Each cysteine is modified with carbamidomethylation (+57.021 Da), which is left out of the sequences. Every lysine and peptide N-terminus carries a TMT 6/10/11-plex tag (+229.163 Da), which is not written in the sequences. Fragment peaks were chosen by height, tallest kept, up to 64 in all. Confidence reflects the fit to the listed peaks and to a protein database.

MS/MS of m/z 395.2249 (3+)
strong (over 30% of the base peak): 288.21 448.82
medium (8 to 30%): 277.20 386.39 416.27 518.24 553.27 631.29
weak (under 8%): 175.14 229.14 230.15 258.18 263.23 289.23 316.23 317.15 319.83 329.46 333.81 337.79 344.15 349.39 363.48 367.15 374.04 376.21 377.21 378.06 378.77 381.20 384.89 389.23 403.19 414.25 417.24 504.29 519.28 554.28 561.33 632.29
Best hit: SVHIDDLR [0.99]
Mods: only the fixed ones
Elemental formula: C48[13C]4H87N14[15N]O16
Calculated mass: 1182.6560 Da
Precursor mass error: -2.6 ppm
Matched intensity: 80%
Backbone bonds with an ion: 5 of 7
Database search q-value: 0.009
Order not fixed by the main ion series: S1-V2, L7-R8
Fragment ions:
mz,ion
277.20,b3(2+)
288.21,y2
316.23,y5(2+)
333.81,b4(2+)
384.89,y6(2+)
403.19,y3
416.27,b2
417.24,b2 iso1
448.82,b6(2+)
518.24,y4
519.28,y4 iso1
553.27,b3
554.28,b3 iso1
631.29,y5
632.29,y5 iso1

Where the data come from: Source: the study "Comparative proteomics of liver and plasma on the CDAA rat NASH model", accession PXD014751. Taxon: Rattus norvegicus. Sample details: strain: Han Wistar (RjHan:WI); time: 12 weeks on diet; diet: CDAA and CSAA animals mixed in one TMT plex. Proteins were subjected to digestion with trypsin. Fragmentation: CID; instrument: Orbitrap Fusion Lumos. Fragment masses are of low resolution, good to about 0.5 m/z.